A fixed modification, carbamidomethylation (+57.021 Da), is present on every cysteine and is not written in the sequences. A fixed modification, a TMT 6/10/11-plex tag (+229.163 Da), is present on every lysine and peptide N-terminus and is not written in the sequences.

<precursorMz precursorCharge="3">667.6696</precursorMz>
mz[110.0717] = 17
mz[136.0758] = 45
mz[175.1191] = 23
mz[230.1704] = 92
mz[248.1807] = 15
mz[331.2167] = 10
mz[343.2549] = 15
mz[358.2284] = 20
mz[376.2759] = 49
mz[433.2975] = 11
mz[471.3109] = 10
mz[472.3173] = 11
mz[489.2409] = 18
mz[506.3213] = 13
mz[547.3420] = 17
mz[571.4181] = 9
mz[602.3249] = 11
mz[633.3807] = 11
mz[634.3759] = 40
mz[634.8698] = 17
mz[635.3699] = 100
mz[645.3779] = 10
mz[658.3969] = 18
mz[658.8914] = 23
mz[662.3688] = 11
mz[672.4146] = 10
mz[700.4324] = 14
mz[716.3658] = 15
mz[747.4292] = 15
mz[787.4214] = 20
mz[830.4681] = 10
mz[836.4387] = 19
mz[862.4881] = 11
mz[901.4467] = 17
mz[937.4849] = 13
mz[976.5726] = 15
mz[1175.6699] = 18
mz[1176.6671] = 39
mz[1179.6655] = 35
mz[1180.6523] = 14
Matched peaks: 175.1191 y1 +R, 489.2409 y4 +EAN, 602.3249 y5 +I, 716.3658 y6 +N, 901.4467 y8 +NA, 506.3213 b2 +YL, 634.3759 b3 +Q, 836.4387 b5 +SD, 937.4849 b6 +T, 136.0758 Imm-Y, 230.1704 cleaved tag
Top hit: YLQSDTYNANIEANR (near certain)
Mods: only the fixed ones; Elemental formula: C83[13C]4H134N23[15N]O30; Theoretical neutral mass: 1999.9802 Da; Precursor error: +3.4 ppm; Bond coverage: 9 of 14; Species: Rattus norvegicus; Residues the ladder does not order: Y1-L2, S4-D5, N8-A9, E12-N14

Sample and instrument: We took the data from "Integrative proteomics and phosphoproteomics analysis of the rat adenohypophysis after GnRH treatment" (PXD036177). The analysed material came from Rattus norvegicus. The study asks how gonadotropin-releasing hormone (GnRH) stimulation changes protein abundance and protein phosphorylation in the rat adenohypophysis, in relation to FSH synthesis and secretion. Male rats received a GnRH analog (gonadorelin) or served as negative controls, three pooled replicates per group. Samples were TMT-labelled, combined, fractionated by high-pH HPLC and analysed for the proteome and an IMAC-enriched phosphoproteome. Recorded for this sample: material: adenohypophysis; multiplexed conditions: negative control and GnRH (gonadorelin) treated. The peptides result from digestion with trypsin. The peptide ions were fragmented by HCD; the mass spectrometer was Q Exactive HF.